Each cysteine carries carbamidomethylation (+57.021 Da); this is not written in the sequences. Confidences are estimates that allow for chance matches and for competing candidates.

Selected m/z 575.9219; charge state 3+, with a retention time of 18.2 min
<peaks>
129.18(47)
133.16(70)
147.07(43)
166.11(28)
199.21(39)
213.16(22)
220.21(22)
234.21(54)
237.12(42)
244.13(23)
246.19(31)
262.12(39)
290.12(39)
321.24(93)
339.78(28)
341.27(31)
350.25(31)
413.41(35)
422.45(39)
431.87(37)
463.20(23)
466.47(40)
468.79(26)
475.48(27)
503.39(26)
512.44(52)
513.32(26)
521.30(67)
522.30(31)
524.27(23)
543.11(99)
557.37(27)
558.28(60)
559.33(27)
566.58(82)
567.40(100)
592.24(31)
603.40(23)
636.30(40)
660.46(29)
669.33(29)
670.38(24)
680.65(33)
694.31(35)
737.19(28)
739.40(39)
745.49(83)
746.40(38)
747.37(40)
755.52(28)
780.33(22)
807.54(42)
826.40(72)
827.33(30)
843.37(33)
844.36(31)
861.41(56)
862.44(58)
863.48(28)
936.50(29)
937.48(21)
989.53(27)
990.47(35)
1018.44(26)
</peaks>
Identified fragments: 463.20 = y3, 592.24 = y4, 739.40 = y5, 826.40 = y6, 660.46 = y10 2+, 745.49 = y12 2+, 543.11 = y13 3+, 237.12 = b2, 827.33 = y6 M+1
Assignment: VHAVDSCMSFQ[Deamidated]CKR
Certainty: 99%
Competing matches: none
Elemental formula: C70H112N22O23S3
Monoisotopic mass: 1724.7433 Da
Precursor error: +0.3 ppm
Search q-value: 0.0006
Taxon: Homo sapiens
Measured neutral mass: 1724.744 Da
Residues whose order the peaks leave open: A3-V4, D5-M8, C12-R14

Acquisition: The sample derives from Homo sapiens. Sample details: material: cerebrospinal fluid. The peptides come from proteins digested with trypsin. Instrument used: Orbitrap Fusion Lumos. Fragmentation used: HCD. Fragment m/z values are accurate only to about 0.5.